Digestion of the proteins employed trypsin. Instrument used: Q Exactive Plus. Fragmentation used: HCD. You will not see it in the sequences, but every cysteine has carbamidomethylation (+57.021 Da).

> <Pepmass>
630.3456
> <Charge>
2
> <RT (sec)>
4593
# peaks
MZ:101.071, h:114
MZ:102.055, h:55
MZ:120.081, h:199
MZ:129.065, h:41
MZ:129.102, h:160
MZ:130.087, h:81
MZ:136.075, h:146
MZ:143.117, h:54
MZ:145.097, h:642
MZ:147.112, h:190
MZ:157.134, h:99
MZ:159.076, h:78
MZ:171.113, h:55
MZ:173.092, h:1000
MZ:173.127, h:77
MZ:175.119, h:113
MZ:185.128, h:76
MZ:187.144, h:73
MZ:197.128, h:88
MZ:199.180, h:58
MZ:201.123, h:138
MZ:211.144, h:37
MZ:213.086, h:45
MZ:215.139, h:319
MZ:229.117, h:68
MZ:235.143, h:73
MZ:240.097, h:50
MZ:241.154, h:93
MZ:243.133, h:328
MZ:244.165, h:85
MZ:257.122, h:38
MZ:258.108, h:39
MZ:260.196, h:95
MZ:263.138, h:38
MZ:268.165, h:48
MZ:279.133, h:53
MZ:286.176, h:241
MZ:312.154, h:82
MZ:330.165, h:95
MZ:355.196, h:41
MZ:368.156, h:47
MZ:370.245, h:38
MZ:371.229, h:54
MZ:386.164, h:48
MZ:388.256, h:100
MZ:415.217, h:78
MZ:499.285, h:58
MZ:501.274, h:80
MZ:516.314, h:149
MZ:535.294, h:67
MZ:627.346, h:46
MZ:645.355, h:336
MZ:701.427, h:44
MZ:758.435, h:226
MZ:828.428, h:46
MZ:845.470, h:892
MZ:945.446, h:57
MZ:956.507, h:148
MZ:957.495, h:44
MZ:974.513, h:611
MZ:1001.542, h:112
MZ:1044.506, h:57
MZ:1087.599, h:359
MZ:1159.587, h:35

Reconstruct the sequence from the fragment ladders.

The precursor, m/z 630.3456 with charge state 2+, has neutral mass 1258.677 Da.

With water plus a proton (19.018) as the starting point, the y ladder from the C-terminus reads:
y1 147.112: +128.094 = K
y2 260.196: +113.084 = L/I
y3 388.256: +128.060 = Q
y4 516.314: +128.058 = Q
y5 645.355: +129.041 = E
y6 758.435: +113.080 = L/I
y7 845.470: +87.035 = S
y8 974.513: +129.043 = E
y9 1087.599: +113.086 = L/I
Beyond the last y ion, up to the whole peptide (MH+): 172.08 = a gap that may be A + T (this step gives no order)

b series, read from the N-terminus, starting from a proton (1.007):
b2 173.092: +172.085 = a gap that may be A + T (this step gives no order)
b3 286.176: +113.084 = L/I
b4 415.217: +129.041 = E

That gives [gap 172.085]LESLEQQLK; these steps do not settle the rest. Read L as L or I.

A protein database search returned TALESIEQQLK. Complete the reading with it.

TA accounts for the 172.085 gap (calc. 172.085).
Its calculated mass is 1258.677 Da, and the precursor gives 1258.677.

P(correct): 99%
Peak identities: 147.11 y(1) | 260.20 y(2) | 388.26 y(3) | 516.31 y(4) | 645.36 y(5) | 758.44 y(6) | 845.47 y(7) | 974.51 y(8) | 1087.60 y(9) | 173.09 b(2) | 286.18 b(3) | 415.22 b(4) | 129.10 y(1)-H2O | 130.09 y(1)-NH3 | 370.25 y(3)-H2O | 371.23 y(3)-NH3 | 499.29 y(4)-NH3 | 627.35 y(5)-H2O | 956.51 y(8)-H2O | 957.50 y(8)-NH3 | 535.29 y(9)-H2O^2+ | 268.17 b(3)-H2O | 145.10 a(2) | 157.13 int AL-CO | 173.13 int SI-CO | 185.13 int AL | 201.12 int SI | 215.14 int LE-CO | 240.10 int EQ-H2O | 243.13 int LE | 257.12 int QQ | 258.11 int EQ | 312.15 int LES-H2O | 330.17 int LES | 368.16 int EQQ-H2O | 386.16 int EQQ | 101.07 Imm-Q | 102.06 Imm-E